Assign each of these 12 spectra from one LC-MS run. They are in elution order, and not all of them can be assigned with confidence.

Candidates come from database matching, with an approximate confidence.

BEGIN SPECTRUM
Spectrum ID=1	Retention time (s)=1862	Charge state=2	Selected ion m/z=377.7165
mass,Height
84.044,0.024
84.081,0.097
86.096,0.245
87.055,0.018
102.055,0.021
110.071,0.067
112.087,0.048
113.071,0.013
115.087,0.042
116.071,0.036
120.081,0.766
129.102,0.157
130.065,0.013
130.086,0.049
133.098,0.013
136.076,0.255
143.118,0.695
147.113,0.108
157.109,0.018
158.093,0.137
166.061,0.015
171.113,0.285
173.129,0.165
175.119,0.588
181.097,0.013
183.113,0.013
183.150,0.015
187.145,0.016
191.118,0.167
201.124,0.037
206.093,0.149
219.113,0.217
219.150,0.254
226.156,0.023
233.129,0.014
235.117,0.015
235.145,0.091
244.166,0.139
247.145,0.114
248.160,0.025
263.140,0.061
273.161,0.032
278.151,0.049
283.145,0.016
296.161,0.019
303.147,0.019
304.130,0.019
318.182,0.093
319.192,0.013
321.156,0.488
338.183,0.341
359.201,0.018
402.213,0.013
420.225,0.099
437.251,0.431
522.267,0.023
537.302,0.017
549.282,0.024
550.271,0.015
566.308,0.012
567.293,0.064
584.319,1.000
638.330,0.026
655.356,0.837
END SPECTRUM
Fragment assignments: none made
Call: not identified

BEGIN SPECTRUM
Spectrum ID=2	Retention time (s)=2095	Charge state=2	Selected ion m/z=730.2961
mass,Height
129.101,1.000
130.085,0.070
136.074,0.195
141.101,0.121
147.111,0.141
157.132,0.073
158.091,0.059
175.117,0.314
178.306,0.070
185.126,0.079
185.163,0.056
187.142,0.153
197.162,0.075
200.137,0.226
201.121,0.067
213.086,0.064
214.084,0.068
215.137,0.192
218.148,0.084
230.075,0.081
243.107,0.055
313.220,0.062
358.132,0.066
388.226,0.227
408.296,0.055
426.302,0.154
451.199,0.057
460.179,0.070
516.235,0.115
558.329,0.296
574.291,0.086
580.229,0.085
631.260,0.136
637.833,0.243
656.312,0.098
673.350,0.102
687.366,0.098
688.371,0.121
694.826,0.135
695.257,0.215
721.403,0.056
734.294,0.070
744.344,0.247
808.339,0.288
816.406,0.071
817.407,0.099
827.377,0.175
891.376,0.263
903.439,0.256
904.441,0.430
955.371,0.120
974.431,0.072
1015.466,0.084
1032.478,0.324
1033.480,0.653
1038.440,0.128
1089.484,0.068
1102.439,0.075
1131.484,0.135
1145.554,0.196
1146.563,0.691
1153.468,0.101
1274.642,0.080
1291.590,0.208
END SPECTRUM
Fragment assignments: 175.12 is y1 +R | 580.23 is y4 +EM(ox)E | 695.26 is y5 +D | 808.34 is y6 +L | 955.37 is y7 +M(ox) | 1102.44 is y8 +F | 243.11 is b3 +GAN | 358.13 is b4 +D | 158.09 is y1-NH3 | 516.24 is y4-CH4SO | 631.26 is y5-CH4SO | 744.34 is y6-CH4SO | 891.38 is y7-CH4SO | 1038.44 is y8-CH4SO | 1153.47 is y9-CH4SO
Call: GANDFM(ox)LDEM(ox)ER (very likely)
Modifications: oxidation on M6 and oxidation on M10; Precursor mass error: +1.4 ppm; Cleavages seen: 7 of 11

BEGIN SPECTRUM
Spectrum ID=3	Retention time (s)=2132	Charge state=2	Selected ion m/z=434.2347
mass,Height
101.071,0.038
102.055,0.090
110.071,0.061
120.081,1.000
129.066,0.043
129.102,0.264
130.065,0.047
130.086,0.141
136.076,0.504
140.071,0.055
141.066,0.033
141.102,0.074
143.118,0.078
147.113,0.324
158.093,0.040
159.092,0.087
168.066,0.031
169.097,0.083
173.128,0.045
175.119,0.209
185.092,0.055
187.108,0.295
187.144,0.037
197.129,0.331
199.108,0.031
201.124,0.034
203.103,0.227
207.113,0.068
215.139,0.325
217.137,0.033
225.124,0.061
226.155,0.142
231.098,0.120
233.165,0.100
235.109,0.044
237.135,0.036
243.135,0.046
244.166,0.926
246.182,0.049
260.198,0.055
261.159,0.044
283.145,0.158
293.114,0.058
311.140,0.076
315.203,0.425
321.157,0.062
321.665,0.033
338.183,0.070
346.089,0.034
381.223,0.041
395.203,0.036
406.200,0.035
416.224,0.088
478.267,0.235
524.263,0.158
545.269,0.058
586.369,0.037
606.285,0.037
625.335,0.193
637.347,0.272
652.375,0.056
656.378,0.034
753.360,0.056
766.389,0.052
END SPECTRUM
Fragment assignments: 147.11 is y1 +K | 244.17 is y2 +P | 315.20 is y3 +A | 478.27 is y4 +Y | 625.34 is y5 +F | 243.14 is b2 +EL | 129.10 is y1-H2O | 130.09 is y1-NH3 | 226.16 is y2-H2O | 225.12 is b2-H2O | 102.06 is a1 | 215.14 is a2 | 141.10 is int AP-CO | 169.10 is int AP | 207.11 is int YA-CO | 233.17 is int LF-CO | 235.11 is int YA | 261.16 is int LF | 283.15 is int FY-CO | 311.14 is int FY | 120.08 is immonium F | 136.08 is immonium Y
Call: ELFYAPK (very likely)
Modifications: none; Precursor mass error: +1.2 ppm; Cleavages seen: 5 of 6

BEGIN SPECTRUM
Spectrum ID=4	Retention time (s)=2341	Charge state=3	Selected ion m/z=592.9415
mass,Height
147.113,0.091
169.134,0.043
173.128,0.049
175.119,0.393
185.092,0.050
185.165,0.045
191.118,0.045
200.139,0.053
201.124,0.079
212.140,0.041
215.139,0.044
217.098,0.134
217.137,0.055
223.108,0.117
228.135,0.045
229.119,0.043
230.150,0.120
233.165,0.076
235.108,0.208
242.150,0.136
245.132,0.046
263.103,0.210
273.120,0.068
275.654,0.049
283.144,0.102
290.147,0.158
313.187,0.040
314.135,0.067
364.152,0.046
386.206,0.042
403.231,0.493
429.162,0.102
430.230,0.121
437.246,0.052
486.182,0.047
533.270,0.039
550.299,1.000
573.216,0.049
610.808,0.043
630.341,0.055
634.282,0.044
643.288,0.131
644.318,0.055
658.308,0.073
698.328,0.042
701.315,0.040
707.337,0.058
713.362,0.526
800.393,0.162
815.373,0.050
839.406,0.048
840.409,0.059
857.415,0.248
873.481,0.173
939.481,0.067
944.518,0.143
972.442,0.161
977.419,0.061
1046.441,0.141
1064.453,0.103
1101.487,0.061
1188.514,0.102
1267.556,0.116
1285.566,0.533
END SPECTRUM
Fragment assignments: 175.12 is y1 +R | 290.15 is y2 +D | 403.23 is y3 +I | 550.30 is y4 +F | 275.65 is y4²⁺ | 713.36 is y5 +Y | 800.39 is y6 +S | 857.42 is y7 +G | 972.44 is y8 +D | 1101.49 is y9 +E | 1188.51 is y10 +S | 1285.57 is y11 +P | 643.29 is y11²⁺ | 707.34 is y12²⁺ +K | 815.37 is y14²⁺ +DT | 263.10 is b2 +FD | 364.15 is b3 +T | 977.42 is b9 | 1064.45 is b10 +S | 273.12 is y2-NH3 | 386.21 is y3-NH3 | 533.27 is y4-NH3 | 839.41 is y7-H2O | 1267.56 is y11-H2O | 634.28 is y11-H2O²⁺ | 698.33 is y12-H2O²⁺ | 1046.44 is b10-H2O | 235.11 is a2 | 185.09 is int PS | 201.12 is int ID-CO | 212.14 is int TK-H2O | 229.12 is int ID | 230.15 is int TK | 313.19 is int KPS | 314.14 is int PSE | 429.16 is int PSED | 486.18 is int PSEDG | 573.22 is int PSEDGS
Call: FDTKPSEDGSYFIDR (near certain)
Modifications: none; Precursor mass error: +1.4 ppm; Cleavages seen: 14 of 14

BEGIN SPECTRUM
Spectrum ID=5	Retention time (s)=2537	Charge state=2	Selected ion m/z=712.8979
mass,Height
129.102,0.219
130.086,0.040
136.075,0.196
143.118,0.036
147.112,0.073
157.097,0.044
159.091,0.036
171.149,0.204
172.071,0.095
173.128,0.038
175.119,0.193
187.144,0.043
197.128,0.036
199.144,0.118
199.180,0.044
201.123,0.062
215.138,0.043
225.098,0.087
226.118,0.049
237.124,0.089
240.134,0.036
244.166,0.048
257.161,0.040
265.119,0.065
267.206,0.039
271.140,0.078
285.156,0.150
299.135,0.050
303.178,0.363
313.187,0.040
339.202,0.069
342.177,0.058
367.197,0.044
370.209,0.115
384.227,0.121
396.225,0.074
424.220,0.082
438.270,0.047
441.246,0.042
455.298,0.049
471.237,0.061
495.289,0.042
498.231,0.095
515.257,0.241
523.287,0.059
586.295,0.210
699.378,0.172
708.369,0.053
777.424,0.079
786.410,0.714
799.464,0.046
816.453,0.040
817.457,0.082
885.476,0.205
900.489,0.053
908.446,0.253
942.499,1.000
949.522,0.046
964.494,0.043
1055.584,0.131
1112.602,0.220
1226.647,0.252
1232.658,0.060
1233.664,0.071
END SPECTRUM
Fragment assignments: none made
Call: no confident match

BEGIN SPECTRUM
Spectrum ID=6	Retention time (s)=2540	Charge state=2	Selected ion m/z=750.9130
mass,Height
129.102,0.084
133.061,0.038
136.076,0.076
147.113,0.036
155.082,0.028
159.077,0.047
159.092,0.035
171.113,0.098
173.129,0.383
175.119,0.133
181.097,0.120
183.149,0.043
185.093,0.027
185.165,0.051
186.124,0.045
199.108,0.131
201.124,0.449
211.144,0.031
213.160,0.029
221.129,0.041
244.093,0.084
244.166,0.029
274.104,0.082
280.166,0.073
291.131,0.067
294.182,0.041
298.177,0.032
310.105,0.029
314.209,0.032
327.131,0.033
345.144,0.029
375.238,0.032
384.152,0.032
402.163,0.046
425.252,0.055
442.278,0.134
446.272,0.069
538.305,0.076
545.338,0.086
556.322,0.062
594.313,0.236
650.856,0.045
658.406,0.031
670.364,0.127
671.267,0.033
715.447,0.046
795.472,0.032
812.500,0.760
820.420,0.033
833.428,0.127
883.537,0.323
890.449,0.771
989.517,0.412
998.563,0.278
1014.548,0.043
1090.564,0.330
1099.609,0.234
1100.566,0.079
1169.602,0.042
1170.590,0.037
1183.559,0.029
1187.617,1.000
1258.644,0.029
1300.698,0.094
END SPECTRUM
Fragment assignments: 175.12 is y1 +R | 442.28 is y4 +PGI | 556.32 is y5 +N | 670.36 is y6 +N | 833.43 is y7 +Y | 890.45 is y8 +G | 989.52 is y9 +V | 1090.56 is y10 +T | 1187.62 is y11 +P | 594.31 is y11²⁺ | 1300.70 is y12 +L | 650.86 is y12²⁺ | 201.12 is b2 +TV | 314.21 is b3 +L | 425.25 is y4-NH3 | 1169.60 is y11-H2O | 1170.59 is y11-NH3 | 173.13 is a2 | 155.08 is int PG | 171.11 is int GI | 181.10 is int PT-H2O | 183.15 is int LP-CO | 185.17 is int VL-CO | 199.11 is int PT | 211.14 is int LP | 213.16 is int VL | 280.17 is int PTV-H2O | 298.18 is int PTV | 136.08 is immonium Y
Call: TVLPTVGYNNPGIR (near certain)
Modifications: none; Precursor mass error: +1.2 ppm; Cleavages seen: 10 of 13

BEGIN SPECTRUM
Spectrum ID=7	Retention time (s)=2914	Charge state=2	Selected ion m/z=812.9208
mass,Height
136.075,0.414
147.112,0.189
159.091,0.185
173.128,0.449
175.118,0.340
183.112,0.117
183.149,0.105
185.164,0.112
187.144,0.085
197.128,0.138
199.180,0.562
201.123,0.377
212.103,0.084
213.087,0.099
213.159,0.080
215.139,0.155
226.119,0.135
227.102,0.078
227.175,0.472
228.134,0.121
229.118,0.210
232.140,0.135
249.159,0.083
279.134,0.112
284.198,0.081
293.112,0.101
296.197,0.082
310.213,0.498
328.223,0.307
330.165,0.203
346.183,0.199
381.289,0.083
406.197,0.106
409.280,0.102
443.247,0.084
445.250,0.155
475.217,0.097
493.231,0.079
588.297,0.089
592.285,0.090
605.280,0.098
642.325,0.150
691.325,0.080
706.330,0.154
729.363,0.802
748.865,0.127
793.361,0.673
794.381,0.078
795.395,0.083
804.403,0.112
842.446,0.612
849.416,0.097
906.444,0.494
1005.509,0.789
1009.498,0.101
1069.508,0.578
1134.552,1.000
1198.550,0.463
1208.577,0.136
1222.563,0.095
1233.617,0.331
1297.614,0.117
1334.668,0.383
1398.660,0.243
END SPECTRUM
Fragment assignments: 175.12 is y1 +R | 232.14 is y2 +G | 346.18 is y3 +N | 445.25 is y4 +V | 592.29 is y5 +M(ox) | 706.33 is y6 +N | 793.36 is y7 +S | 906.44 is y8 +L | 1069.51 is y9 +Y | 1198.55 is y10 +E | 1297.61 is y11 +V | 1398.66 is y12 +T | 227.18 is b2 +LL | 328.22 is b3 +T | 729.36 is y7-CH4SO | 842.45 is y8-CH4SO | 1005.51 is y9-CH4SO | 1134.55 is y10-CH4SO | 1233.62 is y11-CH4SO | 1334.67 is y12-CH4SO | 691.33 is y12-NH3²⁺ | 310.21 is b3-H2O | 409.28 is b4-H2O | 199.18 is a2 | 804.40 is parent-NH3²⁺ | 173.13 is int TV-CO | 183.11 is int TV-H2O | 187.14 is int LT-CO | 197.13 is int LT-H2O | 201.12 is int TV | 215.14 is int LT | 229.12 is int VE | 293.11 is int EY | 330.17 is int TVE | 406.20 is int EYL | 443.25 is int LTVE | 493.23 is int TVEY | 136.08 is immonium Y
Call: LLTVEYLSNM(ox)VNGR (near certain)
Modifications: oxidation on M10; Precursor mass error: -1.2 ppm; Cleavages seen: 12 of 13

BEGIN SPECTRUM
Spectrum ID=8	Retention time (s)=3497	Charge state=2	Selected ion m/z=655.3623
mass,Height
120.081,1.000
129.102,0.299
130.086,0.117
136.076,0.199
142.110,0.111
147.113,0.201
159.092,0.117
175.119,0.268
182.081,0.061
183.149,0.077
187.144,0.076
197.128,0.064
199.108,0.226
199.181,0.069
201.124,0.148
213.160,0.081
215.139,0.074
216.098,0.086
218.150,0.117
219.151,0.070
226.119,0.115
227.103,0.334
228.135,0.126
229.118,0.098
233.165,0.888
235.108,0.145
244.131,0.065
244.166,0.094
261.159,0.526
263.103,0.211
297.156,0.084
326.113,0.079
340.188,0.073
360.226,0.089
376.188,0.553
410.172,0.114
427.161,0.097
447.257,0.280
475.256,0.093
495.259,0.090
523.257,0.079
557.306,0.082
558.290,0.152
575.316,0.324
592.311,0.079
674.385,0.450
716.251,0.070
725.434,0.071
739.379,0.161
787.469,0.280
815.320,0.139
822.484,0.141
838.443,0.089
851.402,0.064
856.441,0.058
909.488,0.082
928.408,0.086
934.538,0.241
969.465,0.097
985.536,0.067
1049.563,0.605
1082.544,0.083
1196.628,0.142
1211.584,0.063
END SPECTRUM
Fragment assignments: 147.11 is y1 +K | 360.23 is y3 +VN | 447.26 is y4 +S | 575.32 is y5 +Q | 674.39 is y6 +V | 787.47 is y7 +L | 934.54 is y8 +F | 1196.63 is y10 +FD | 261.16 is b2 +LF | 376.19 is b3 +D | 523.26 is b4 +F | 1049.56 is b9 | 129.10 is y1-H2O | 130.09 is y1-NH3 | 244.13 is y2-NH3 | 557.31 is y5-H2O | 558.29 is y5-NH3 | 233.17 is a2 | 495.26 is a4 | 213.16 is int LV | 216.10 is int QS | 228.14 is int VQ | 235.11 is int FD-CO | 263.10 is int FD | 410.17 is int FDF | 475.26 is int DFLV | 120.08 is immonium F
Call: LFDFLVQSVNK (near certain)
Modifications: none; Precursor mass error: +1.7 ppm; Cleavages seen: 10 of 10

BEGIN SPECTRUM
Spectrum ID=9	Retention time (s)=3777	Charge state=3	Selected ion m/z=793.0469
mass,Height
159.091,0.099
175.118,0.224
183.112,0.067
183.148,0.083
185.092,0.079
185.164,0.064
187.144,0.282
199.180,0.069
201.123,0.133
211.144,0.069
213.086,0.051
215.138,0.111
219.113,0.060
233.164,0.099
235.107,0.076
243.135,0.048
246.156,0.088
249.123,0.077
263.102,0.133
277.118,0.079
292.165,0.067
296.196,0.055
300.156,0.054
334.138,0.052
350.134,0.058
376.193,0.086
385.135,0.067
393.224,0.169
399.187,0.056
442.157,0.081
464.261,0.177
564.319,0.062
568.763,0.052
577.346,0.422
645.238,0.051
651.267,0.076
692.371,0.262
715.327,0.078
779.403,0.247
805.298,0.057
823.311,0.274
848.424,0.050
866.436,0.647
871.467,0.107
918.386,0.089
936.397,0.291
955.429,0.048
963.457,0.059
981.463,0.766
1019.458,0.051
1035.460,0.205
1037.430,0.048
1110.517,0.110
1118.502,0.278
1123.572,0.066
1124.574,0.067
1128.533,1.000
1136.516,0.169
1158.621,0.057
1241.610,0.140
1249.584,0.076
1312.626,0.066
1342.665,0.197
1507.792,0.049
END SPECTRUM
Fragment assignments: 175.12 is y1 +R | 246.16 is y2 +A | 393.22 is y3 +F | 464.26 is y4 +A | 577.35 is y5 +L | 692.37 is y6 +D | 779.40 is y7 +S | 866.44 is y8 +S | 981.46 is y9 +D | 1128.53 is y10 +F | 1241.61 is y11 +I | 1342.67 is y12 +T | 292.17 is b2 +YK | 651.27 is b5 +DED | 823.31 is b7 +GD | 936.40 is b8 +L | 1035.46 is b9 +V | 1136.52 is b10 +T | 568.76 is b10²⁺ | 1249.58 is b11 +I | 376.19 is y3-NH3 | 848.42 is y8-H2O | 963.46 is y9-H2O | 1110.52 is y10-H2O | 805.30 is b7-H2O | 918.39 is b8-H2O | 1118.50 is b10-H2O | 183.11 is int VT-H2O | 187.14 is int TI-CO | 201.12 is int VT | 215.14 is int TI | 219.11 is int AF | 235.11 is int FD-CO | 263.10 is int FD | 300.16 is int DLA | 350.13 is int FDS
Call: YKDEDGDLVTIFDSSDLAFAR (near certain)
Modifications: none; Precursor mass error: +2.8 ppm; Cleavages seen: 16 of 20

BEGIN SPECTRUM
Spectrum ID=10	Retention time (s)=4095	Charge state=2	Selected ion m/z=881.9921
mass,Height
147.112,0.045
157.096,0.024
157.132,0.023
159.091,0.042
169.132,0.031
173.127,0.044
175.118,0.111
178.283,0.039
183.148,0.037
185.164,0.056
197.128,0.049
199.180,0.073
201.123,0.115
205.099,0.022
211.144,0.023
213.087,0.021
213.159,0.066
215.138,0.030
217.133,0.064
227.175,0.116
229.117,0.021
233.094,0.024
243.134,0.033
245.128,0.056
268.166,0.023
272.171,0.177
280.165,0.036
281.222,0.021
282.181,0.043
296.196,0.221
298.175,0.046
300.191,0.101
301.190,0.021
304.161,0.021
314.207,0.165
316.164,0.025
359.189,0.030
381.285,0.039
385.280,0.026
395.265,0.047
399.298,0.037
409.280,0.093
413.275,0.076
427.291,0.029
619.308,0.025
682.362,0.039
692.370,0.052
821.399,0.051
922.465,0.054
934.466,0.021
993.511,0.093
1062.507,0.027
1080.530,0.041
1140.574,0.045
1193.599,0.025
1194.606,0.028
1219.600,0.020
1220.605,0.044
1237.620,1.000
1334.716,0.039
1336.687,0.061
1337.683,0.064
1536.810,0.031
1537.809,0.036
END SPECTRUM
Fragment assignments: 175.12 is y1 +R | 304.16 is y2 +E | 692.37 is y5 +FQL | 821.40 is y6 +E | 922.47 is y7 +T | 993.51 is y8 +A | 1140.57 is y9 +F | 1237.62 is y10 +P | 619.31 is y10²⁺ | 1336.69 is y11 +V | 1536.81 is y13 +SL | 227.18 is b2 +LL | 314.21 is b3 +S | 427.29 is b4 +L | 1219.60 is y10-H2O | 1220.61 is y10-NH3 | 296.20 is b3-H2O | 409.28 is b4-H2O | 199.18 is a2 | 399.30 is a4 | 169.13 is int VP-CO | 173.13 is int LS-CO | 185.16 is int LV-CO | 197.13 is int VP | 201.12 is int LS | 213.16 is int LV | 215.14 is int LE-CO | 217.13 is int PF-CO | 243.13 is int LE | 245.13 is int PF | 282.18 is int SLV-H2O | 300.19 is int SLV | 316.16 is int PFA | 413.28 is int LSLV | 1337.68 is y11 M+1 | 1537.81 is y13 M+1
Call: LLSLVPFATEFQLER (near certain)
Modifications: none; Precursor mass error: +1.8 ppm; Cleavages seen: 11 of 14

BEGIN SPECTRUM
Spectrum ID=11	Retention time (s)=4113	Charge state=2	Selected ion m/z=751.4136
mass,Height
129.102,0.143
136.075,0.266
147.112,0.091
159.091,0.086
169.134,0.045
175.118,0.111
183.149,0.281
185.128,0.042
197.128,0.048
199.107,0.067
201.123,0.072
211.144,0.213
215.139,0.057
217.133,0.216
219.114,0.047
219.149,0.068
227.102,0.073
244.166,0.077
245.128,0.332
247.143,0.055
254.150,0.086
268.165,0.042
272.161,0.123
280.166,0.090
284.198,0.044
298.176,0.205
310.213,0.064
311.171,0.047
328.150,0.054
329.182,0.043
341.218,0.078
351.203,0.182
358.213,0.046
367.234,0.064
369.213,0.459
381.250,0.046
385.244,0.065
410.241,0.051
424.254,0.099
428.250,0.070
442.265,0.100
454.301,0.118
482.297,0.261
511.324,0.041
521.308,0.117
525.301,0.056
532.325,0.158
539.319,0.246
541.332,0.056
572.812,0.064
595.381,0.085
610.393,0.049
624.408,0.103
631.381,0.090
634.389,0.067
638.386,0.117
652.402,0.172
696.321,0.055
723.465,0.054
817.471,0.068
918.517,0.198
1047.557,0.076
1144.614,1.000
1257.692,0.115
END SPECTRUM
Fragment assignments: 175.12 is y1 +R | 532.33 is y4 +PLF | 631.38 is y5 +V | 817.47 is y6 +W | 918.52 is y7 +T | 1047.56 is y8 +E | 1144.61 is y9 +P | 572.81 is y9²⁺ | 1257.69 is y10 +I | 245.13 is b2 +FP | 358.21 is b3 +I | 217.13 is a2 | 310.21 is int VPL | 328.15 is int PET | 159.09 is immonium W
Call: FPIPETWVPLFR (near certain)
Modifications: none; Precursor mass error: -0.2 ppm; Cleavages seen: 8 of 11

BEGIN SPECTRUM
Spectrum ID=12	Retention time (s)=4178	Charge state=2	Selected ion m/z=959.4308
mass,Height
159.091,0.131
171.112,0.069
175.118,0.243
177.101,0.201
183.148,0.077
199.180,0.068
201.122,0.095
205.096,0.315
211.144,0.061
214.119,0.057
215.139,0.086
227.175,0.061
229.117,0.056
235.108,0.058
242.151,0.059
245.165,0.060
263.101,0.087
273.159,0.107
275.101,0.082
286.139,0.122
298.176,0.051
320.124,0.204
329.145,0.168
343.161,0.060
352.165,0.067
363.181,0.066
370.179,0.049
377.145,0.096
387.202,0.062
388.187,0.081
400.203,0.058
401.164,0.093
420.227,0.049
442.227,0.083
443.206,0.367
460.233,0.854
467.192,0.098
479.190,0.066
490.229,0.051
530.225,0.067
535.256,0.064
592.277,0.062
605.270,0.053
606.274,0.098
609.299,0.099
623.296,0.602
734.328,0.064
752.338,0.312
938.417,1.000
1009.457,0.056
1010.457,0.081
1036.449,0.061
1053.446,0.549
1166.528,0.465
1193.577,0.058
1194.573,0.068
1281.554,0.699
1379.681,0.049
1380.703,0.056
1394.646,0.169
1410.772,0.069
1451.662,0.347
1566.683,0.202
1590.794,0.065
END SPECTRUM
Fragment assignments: 175.12 is y1 +R | 363.18 is y3 +GM | 460.23 is y4 +P | 623.30 is y5 +Y | 938.42 is y7 +WE | 1053.45 is y8 +D | 1281.55 is y10 +DL | 1394.65 is y11 +L | 1451.66 is y12 +G | 1566.68 is y13 +D | 205.10 is b2 +FG | 352.17 is b3 +F | 467.19 is b4 +D | 443.21 is y4-NH3 | 606.27 is y5-NH3 | 177.10 is a2 | 171.11 is int GL | 201.12 is int LD-CO | 229.12 is int LD | 235.11 is int FD-CO | 263.10 is int FD | 286.14 is int DGL | 320.12 is int GFD | 377.15 is int GFDG | 401.16 is int DGLD | 479.19 is int WEY | 530.23 is int DLDW | 159.09 is immonium W
Call: FGFDGLDLDWEYPGMR (near certain)
Modifications: none; Precursor mass error: +3.5 ppm; Cleavages seen: 11 of 15

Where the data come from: Peptides were generated by digestion with trypsin. Spectra were acquired on Orbitrap Fusion Lumos.